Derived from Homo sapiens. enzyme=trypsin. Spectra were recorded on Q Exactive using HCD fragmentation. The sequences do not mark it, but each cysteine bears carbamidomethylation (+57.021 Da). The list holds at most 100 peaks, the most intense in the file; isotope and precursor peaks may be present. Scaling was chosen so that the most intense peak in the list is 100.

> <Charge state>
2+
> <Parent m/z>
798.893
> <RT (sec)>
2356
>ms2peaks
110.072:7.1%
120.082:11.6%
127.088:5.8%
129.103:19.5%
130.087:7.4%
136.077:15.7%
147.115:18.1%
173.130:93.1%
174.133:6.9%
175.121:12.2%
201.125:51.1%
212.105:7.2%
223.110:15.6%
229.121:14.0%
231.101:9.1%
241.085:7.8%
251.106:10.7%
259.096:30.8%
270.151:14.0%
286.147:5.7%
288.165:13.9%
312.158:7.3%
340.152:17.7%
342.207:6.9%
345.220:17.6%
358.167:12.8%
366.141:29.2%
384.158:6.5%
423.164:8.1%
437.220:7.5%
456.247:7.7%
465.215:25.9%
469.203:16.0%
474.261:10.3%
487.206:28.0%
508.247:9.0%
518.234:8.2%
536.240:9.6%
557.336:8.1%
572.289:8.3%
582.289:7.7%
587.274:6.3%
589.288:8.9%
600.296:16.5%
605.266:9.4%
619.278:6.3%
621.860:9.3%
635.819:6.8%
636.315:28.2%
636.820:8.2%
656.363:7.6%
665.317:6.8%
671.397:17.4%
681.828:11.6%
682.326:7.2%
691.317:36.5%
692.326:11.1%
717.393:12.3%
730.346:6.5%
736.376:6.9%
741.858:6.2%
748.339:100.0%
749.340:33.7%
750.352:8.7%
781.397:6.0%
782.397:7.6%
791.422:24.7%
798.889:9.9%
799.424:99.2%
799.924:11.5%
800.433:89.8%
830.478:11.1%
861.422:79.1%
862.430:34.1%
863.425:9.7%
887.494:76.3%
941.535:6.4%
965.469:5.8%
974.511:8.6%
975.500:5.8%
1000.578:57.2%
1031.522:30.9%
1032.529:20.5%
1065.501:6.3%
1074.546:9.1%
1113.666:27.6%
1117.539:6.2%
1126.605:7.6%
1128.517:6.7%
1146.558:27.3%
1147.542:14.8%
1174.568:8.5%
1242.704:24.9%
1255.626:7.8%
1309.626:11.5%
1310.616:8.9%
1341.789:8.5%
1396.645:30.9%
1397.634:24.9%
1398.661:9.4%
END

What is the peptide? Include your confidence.
TVSYN[+0.9840]GILGPECGTK (confident, 99%)

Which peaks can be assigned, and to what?
y1-18 = 129.10; y1-17 = 130.09; imm Y = 136.08; y1 = 147.12; a2 = 173.13; a2 isotope = 174.13; b2 = 201.13; b3-18 = 270.15; y4 = 465.22; b6-18 = 605.27; y6 = 691.32; y6 isotope = 692.33; y7 = 748.34; y7 isotope = 749.34; parent^2+ = 798.89; y8 = 861.42; y8 isotope = 862.43; y9 = 974.51; y10 = 1031.52; y10 isotope = 1032.53; y11 = 1146.56; y12 = 1309.63; y13 = 1396.65

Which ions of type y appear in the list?
y1, y4, y6, y7, y8, y9, y10, y11, y12 and y13.

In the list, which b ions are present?
b2.